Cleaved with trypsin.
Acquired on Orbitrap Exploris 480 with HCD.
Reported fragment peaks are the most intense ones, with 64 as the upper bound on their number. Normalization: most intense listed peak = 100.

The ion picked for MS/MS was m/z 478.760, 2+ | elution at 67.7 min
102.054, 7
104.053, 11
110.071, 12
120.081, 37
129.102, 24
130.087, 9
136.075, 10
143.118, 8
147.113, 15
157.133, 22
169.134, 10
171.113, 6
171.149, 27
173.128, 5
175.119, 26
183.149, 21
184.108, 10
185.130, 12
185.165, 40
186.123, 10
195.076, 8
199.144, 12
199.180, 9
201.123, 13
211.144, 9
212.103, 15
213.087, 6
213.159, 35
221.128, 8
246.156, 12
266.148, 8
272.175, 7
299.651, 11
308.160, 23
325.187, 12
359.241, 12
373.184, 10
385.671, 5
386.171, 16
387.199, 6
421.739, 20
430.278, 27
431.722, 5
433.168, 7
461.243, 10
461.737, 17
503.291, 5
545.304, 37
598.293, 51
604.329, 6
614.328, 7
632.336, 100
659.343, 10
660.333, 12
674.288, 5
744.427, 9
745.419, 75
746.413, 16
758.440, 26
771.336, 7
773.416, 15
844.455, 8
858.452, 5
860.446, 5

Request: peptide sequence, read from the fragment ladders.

Neutral mass 955.505 Da (precursor m/z 478.760, 2+).

y series, read from the C-terminus, starting from water plus a proton (19.018):
y1 175.119: +156.101 = R
y2 246.156: +71.037 = A
y3 359.241: +113.085 = L/I
y4 430.278: +71.037 = A
y5 545.304: +115.026 = D
y6 632.336: +87.032 = S
y7 745.419: +113.083 = L/I
From the last y ion to the whole peptide (MH+): 211.09 = maybe N + P; order not shown

b-ion ladder, read starting at the N-terminus, from a single proton (1.007):
b2 212.103: +211.096 = maybe N + P; order not shown
b3 325.187: +113.084 = L/I

That gives [gap 211.096]LSDALAR; these steps do not settle the rest. L stands for leucine or isoleucine, which have the same mass.

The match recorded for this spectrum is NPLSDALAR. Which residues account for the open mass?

211.096 Da is NP, whose residues add up to 211.096.
Peptide mass: 955.509 Da (calculated).

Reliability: high
Peak assignments:
| m/z | ion |
|---|---|
| 157.133 | int AL-28 |
| 173.128 | int LS-28 |
| 175.119 | y1 |
| 183.149 | int PL-28 |
| 184.108 | a2 |
| 185.130 | int AL |
| 195.076 | b2-17 |
| 201.123 | int LS |
| 211.144 | int PL |
| 212.103 | b2 |
| 246.156 | y2 |
| 308.160 | b3-17 |
| 325.187 | b3 |
| 359.241 | y3 |
| 421.739 | y8(2+) |
| 430.278 | y4 |
| 545.304 | y5 |
| 614.328 | y6-18 |
| 632.336 | y6 |
| 745.419 | y7 |